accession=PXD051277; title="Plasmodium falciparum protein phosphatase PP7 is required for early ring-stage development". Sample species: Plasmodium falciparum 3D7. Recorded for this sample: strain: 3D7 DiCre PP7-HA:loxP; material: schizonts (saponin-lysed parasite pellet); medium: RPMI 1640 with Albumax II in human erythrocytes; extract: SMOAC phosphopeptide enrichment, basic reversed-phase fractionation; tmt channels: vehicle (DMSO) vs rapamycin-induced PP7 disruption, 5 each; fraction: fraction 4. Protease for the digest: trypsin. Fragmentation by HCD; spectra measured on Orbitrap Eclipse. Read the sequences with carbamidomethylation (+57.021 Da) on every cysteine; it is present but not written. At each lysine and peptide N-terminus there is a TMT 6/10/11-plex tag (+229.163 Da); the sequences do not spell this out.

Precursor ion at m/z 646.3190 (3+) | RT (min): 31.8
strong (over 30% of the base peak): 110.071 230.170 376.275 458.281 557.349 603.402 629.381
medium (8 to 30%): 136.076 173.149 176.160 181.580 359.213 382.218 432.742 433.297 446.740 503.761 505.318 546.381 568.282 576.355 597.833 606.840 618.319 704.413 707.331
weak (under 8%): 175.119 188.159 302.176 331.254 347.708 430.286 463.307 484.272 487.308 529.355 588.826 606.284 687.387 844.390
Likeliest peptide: EVVHS[Phospho]ENEQAEK
Est. probability: 0.99
Lower-ranked matches: none in contention
Molecular formula: C73[13C]8H132N19[15N]2O31P
Precursor mass error: +0.4 ppm
Intensity explained: 58%
Backbone bonds with an ion: 8 of 11
Neutral mass: 1935.935 Da
Annotated peaks: 110.071 (H immonium) | 230.170 (whole tag) | 347.708 (b4++) | 359.213 (b1+) | 376.275 (y1+) | 382.218 (b5-H3PO4++) | 430.286 (a2+) | 446.740 (b6-H3PO4++) | 458.281 (b2+) | 487.308 (y2-H2O+) | 503.761 (b7-H3PO4++) | 505.318 (y2+) | 529.355 (a3+) | 557.349 (b3+) | 568.282 (b8-H3PO4++) | 576.355 (y3+) | 687.387 (y4-NH3+) | 704.413 (y4+)